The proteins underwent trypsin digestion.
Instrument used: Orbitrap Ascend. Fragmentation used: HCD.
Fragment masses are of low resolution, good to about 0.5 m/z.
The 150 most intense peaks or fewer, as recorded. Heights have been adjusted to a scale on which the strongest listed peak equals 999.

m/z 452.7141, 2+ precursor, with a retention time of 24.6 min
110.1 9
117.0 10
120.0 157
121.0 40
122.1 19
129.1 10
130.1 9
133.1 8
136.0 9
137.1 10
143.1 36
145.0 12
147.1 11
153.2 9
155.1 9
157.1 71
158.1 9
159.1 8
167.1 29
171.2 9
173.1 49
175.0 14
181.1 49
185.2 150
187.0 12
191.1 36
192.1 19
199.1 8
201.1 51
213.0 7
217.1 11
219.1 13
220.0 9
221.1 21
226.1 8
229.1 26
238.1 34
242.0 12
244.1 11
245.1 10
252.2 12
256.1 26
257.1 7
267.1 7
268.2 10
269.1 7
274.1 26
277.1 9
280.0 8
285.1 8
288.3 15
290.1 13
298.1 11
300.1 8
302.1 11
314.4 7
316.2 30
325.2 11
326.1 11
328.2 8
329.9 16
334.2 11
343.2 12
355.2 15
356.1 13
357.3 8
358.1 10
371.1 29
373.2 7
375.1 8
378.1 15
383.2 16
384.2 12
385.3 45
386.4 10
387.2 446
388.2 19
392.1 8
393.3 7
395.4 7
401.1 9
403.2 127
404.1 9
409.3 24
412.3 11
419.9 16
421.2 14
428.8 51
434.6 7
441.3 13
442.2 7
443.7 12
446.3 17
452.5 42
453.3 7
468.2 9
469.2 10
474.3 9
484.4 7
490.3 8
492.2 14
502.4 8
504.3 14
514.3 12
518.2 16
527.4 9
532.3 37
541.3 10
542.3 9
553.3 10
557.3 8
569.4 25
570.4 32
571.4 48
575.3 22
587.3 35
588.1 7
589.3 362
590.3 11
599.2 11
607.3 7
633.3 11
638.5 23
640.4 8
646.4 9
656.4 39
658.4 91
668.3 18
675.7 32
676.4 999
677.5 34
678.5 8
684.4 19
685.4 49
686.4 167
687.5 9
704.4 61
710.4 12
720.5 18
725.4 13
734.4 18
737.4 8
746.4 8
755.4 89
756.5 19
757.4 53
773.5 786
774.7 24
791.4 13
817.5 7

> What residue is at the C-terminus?
Arginine [R].

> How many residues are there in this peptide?
Number of residues: 8.

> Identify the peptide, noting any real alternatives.
MPSGEFAR(+10)
Confidence: confident, 99%

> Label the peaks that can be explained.
- imm F, 120.0
- y1-H2O, 167.1
- y1, 185.2
- a2, 201.1
- b2, 229.1
- y2-H2O, 238.1
- y2, 256.1
- b3, 316.2
- y3-H2O, 385.3
- y3-H2O iso1, 386.4
- y7^2, 387.2
- y3, 403.2
- y3 iso1, 404.1
- y4, 532.3
- y5-H2O, 571.4
- y5, 589.3
- y5 iso1, 590.3
- y6-H2O, 658.4
- y6, 676.4
- y6 iso1, 677.5
- y7-H2O, 755.4
- y7-H2O iso1, 756.5
- y7, 773.5

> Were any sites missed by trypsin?
None were missed.

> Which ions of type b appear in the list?
b2 and b3.

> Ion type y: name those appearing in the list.
y1, y2, y3, y4, y5, y6 and y7.

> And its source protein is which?
Proliferating cell nuclear antigen (PCNA, P12004), residues 139 to 146.